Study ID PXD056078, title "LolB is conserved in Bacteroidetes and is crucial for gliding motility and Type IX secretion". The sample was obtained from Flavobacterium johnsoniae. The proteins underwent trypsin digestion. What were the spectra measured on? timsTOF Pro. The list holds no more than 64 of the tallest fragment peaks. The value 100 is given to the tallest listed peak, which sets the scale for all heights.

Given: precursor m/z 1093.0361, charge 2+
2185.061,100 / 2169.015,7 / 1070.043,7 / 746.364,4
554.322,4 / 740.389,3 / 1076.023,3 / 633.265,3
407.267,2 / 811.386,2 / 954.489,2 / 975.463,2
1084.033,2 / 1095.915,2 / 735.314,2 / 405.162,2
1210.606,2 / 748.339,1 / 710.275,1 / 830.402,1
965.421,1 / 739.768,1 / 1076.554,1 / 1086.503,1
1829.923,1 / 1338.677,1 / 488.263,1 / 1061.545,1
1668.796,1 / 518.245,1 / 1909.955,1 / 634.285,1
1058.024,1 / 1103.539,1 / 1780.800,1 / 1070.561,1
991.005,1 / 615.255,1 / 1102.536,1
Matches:
1. TSSELDLTQQQDVADFFLK 0.99
Formula: C96H149N23O35
Calculated monoisotopic mass: 2184.0586 Da
Bond coverage: 11 of 18
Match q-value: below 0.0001
Source protein: GDP-L-fucose synthase (fcl, A5FN44)
Species: Flavobacterium johnsoniae
Order not shown by the fragments: T1-S3, D12-V13, A14-F16, F17-K19
Fragment annotation:
2185.061,100 "prec" / 2169.015,7 "?" / 1070.043,7 "?" / 746.364,4 "b7"
554.322,4 "?" / 740.389,3 "y6" / 1076.023,3 "?" / 633.265,3 "b6"
407.267,2 "y3" / 811.386,2 "?" / 954.489,2 "y8" / 975.463,2 "b9"
1084.033,2 "prec-H2O++" / 1095.915,2 "?" / 735.314,2 "?" / 405.162,2 "b4"
1210.606,2 "y10" / 748.339,1 "?" / 710.275,1 "?" / 830.402,1 "?"
965.421,1 "?" / 739.768,1 "?" / 1076.554,1 "?" / 1086.503,1 "b10-NH3"
1829.923,1 "?" / 1338.677,1 "y11" / 488.263,1 "?" / 1061.545,1 "?"
1668.796,1 "?" / 518.245,1 "b5" / 1909.955,1 "y16" / 634.285,1 "?"
1058.024,1 "?" / 1103.539,1 "b10" / 1780.800,1 "?" / 1070.561,1 "?"
991.005,1 "?" / 615.255,1 "b6-H2O" / 1102.536,1 "?"